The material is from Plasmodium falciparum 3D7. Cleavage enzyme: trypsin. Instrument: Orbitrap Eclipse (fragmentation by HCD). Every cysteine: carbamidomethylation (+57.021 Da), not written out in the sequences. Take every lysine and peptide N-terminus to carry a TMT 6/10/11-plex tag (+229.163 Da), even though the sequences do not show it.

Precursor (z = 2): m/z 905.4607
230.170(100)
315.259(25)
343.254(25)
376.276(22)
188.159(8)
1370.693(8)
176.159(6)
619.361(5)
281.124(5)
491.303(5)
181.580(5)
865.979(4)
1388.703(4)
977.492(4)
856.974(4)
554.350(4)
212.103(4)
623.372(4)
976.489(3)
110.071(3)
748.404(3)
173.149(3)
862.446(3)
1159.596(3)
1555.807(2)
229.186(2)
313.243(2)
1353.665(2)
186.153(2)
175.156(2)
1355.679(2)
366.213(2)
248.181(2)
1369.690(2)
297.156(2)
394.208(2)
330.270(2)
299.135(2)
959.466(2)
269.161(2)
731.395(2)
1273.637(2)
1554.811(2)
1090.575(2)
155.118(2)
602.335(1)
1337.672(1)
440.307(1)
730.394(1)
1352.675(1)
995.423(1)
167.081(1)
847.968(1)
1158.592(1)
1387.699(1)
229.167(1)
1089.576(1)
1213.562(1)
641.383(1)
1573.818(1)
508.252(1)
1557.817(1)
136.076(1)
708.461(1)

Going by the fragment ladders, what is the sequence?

The precursor m/z of 905.4607 at charge 2+ translates to a neutral mass of 1808.907 Da.

Take water plus a proton (19.018) as the start and read the y series from the C-terminus:
y1 376.276: +357.258 = K(+229.16)
y2 491.303: +115.027 = D
y3 619.361: +128.058 = Q
y4 748.404: +129.043 = E
y5 862.446: +114.042 = N
y6 976.489: +114.043 = N
y7 1089.576: +113.087 = L/I
Last y -> MH+ (whole peptide): 720.34 = an unresolved gap

Take a proton (1.007) as the start and read the b series from the N-terminus:
b1 343.254: +342.247 = L/I with the terminal +229.16
b2 440.307: +97.053 = P
b3 554.350: +114.043 = N

Across the two ladders, b 554.350 to the complement of y 1089.576: 167.00 = S(+79.97)

The peptide in the match is LPNS[Phospho]INNEQDK, at 1808.908 Da by calculation. Telling L from I takes more than these masses.

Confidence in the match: secure
Fragment ions: cleaved tag at 230.170, a1 at 315.259, b1 at 343.254, y1 at 376.276, b2 at 440.307, y2 at 491.303, b3 at 554.350, y3-NH3 at 602.335, y3 at 619.361, b4-H3PO4 at 623.372, y4-H2O at 730.394, y4 at 748.404, y5 at 862.446, y6-NH3 at 959.466, y6 at 976.489, y7 at 1089.576, y7 13C at 1090.575, y8-H3PO4 at 1158.592, y10-H3PO4 at 1369.690